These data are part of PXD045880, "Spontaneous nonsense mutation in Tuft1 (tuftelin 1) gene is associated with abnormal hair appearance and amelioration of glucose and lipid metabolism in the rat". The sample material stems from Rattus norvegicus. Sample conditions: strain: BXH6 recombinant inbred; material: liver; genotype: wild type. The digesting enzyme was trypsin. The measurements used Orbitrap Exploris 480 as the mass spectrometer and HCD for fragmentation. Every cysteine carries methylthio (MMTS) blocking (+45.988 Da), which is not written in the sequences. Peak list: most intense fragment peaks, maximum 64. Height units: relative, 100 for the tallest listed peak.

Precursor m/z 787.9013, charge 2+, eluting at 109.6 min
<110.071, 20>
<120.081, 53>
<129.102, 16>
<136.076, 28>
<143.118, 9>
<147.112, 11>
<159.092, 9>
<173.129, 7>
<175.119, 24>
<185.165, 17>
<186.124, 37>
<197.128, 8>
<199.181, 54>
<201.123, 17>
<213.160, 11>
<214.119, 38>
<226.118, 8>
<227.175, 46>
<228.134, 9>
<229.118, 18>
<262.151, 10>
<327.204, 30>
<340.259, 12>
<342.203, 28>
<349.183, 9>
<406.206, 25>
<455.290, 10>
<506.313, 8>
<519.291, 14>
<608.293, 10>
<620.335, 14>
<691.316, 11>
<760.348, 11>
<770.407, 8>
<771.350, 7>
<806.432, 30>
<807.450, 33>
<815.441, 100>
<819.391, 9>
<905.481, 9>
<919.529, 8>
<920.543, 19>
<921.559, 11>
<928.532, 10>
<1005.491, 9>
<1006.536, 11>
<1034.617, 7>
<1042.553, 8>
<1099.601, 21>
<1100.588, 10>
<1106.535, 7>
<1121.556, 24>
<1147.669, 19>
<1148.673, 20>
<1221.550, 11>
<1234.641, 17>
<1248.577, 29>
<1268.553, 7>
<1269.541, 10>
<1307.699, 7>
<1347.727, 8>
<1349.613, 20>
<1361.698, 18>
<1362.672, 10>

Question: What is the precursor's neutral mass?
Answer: M = (m/z − 1.00728) × 2 = 1573.788 Da.

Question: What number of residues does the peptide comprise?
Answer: Number of residues: 14.

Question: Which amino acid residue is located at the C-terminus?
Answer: The residue is arginine (R).

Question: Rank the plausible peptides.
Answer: NVLCGNIPPDLFAR
ID confidence: 99%

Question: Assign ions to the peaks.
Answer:
ion	m/z
F immonium	120.081
y1	175.119
a2	186.124
b2	214.119
b3	327.204
y4	506.313
b7	760.348
y7	815.441
y8	928.532
y9	1042.553
y10	1099.601
y11	1248.577

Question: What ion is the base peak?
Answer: At m/z 815.441 the ion is y7, which denotes the last 7 residues (PPDLFAR), charge 1+.